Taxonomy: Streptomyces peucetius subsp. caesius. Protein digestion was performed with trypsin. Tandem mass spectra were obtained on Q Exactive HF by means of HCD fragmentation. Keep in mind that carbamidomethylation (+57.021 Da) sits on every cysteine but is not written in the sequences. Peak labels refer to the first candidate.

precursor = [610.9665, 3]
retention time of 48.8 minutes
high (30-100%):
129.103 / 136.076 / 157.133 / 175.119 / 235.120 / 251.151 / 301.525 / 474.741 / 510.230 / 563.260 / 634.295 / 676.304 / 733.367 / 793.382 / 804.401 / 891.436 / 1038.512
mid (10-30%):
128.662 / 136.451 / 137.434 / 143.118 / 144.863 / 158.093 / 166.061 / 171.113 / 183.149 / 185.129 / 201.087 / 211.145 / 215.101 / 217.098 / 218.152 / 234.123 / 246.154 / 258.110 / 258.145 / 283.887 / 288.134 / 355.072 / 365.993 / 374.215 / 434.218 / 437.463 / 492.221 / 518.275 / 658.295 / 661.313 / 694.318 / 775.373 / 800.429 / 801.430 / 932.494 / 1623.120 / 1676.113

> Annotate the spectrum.
y1 +R (175.119); y3 +QM (434.218); y4 +E (563.260); y5 +A (634.295); y6 +V (733.367); y7 +A (804.401); y8 +S (891.436); y9 +F (1038.512); b2 +LH (251.151); b5 +SGD (510.230); b7 +PS (694.318); b8 +V (793.382); y1-NH3 (158.093); b5-H2O (492.221); b7-H2O (676.304); b8-H2O (775.373); int AV-CO (143.118); int AV (171.113); int AE (201.087); int EQ (258.110); int SAV (258.145)

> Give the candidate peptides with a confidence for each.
{"LHSGDPSVFSAVAEQMR": 0.99}

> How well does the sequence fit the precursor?
Calculated m/z 610.9650 implies an error of +2.5 ppm.